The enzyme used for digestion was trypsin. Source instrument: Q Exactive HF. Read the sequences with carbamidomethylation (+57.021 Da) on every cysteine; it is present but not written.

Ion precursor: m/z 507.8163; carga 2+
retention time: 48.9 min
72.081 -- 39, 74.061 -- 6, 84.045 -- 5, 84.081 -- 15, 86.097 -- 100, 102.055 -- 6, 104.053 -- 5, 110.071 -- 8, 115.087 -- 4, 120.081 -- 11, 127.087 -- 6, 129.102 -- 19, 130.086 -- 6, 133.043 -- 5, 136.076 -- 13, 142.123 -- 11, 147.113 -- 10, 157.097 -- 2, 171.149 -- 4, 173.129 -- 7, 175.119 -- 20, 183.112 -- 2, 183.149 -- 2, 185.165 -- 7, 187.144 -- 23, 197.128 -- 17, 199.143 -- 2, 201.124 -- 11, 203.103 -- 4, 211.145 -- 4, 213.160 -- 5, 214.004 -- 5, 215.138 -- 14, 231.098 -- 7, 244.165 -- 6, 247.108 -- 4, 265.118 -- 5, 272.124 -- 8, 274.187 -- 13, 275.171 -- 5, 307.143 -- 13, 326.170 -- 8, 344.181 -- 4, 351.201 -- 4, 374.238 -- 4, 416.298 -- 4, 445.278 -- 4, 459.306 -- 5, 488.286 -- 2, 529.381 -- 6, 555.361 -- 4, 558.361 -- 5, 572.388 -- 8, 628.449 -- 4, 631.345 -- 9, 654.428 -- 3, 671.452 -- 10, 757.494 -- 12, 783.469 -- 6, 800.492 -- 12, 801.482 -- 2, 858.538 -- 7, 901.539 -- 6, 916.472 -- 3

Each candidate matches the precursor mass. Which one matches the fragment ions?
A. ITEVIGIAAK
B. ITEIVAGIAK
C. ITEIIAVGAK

C
Series b and y, matched ions: 7 for A, 7 for B and 10 for C.

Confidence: 90%
Ions assigned: imm L/I at 86.097 | imm V at 72.081 | a2 at 187.144 | y1-H2O at 129.102 | b2-H2O at 197.128 | imm K-NH3 at 84.081 | b2 at 215.138 | y8 at 800.492 | y2-NH3 at 201.124 | y1 at 147.113 | y7 at 671.452 | b3-H2O at 326.170 | internal TE at 231.098 | y8-NH3 at 783.469 | imm E at 102.055 | y9 at 901.539 | y1-NH3 at 130.086 | imm T at 74.061 | imm E-H2O at 84.045 | y6 at 558.361 | y3 at 275.171 | y4 at 374.238 | internal TE-CO at 203.103 | y5 at 445.278 | b3 at 344.181 | y7-NH3 at 654.428 | internal VG at 157.097